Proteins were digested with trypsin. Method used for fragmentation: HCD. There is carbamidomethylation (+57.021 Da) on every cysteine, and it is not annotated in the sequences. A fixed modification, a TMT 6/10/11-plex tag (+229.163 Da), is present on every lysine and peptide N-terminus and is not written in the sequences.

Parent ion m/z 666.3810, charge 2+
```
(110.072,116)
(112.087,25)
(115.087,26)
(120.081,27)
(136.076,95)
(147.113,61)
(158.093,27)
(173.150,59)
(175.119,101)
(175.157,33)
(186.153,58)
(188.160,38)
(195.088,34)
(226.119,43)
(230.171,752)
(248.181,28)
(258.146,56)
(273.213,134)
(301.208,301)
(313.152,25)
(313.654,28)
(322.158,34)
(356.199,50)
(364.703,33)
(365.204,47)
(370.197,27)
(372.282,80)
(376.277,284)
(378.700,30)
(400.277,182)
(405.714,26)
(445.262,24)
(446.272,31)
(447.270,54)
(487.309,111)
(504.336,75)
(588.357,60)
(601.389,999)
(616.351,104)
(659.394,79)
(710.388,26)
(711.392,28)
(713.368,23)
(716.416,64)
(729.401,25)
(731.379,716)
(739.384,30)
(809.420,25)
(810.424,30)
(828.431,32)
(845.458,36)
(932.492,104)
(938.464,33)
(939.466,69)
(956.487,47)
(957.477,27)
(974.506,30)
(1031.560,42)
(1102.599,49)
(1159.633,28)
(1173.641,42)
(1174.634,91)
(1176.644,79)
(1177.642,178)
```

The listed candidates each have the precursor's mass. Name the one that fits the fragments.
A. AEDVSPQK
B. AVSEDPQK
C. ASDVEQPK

Answer: B

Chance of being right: 99%
Interpreted peaks: 226.119: internal PQ | 230.171: whole tag | 273.213: a1 | 301.208: b1 | 372.282: a2 | 376.277: y1 | 400.277: b2 | 487.309: b3 | 504.336: y2 | 588.357: a4 | 601.389: y3 | 616.351: b4 | 713.368: b5-H2O | 716.416: y4 | 731.379: b5 | 810.424: b6-H2O | 828.431: b6 | 845.458: y5 | 932.492: y6 | 939.466: b7-NH3 | 956.487: b7 | 1031.560: y7